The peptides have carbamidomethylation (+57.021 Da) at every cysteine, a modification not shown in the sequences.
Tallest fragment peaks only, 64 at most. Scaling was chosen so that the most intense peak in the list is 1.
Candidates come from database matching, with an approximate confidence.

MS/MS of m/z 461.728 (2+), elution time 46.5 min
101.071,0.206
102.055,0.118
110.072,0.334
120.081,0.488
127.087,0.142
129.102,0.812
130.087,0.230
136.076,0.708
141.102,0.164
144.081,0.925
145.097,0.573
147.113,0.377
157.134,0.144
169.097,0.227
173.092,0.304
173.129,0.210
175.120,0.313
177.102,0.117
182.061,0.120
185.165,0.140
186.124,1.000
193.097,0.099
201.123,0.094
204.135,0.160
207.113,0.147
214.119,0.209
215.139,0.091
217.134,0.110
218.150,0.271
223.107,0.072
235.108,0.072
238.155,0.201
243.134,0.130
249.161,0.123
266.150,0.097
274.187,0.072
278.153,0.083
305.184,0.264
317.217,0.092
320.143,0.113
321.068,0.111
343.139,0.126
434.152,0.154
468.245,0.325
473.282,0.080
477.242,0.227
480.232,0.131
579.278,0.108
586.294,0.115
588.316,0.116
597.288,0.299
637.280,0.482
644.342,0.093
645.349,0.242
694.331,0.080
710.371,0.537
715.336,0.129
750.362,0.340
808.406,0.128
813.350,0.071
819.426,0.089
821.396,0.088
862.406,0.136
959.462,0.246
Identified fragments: 147.11: y1 +K | 204.14: y2 +G | 317.22: y3 +L | 477.24: y4 +C | 637.28: y5 +C | 750.36: y6 +I | 821.40: y7 +A | 173.09: b2 +TA | 129.10: y1-H2O | 130.09: y1-NH3 | 186.12: y2-H2O | 145.10: a2
Peptide: TAICCLGK [very strong]
Elemental formula: C37H67N11O12S2 | Monoisotopic mass: 921.4412 Da | Bond coverage: 7 of 7 | From protein: Cytosol aminopeptidase (DPMN_167154, A0A9D4IYI9) | Measured neutral mass: 921.441 Da | Peptide ends: one end was not made by the enzyme | Residues the ladder does not order: none

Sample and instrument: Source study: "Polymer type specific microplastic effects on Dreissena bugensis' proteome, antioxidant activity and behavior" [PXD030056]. Species sampled: Dreissena rostriformis bugensis. Conditions of this sample: material: digestive gland. The digestion used trypsin. Run on Q Exactive HF-X.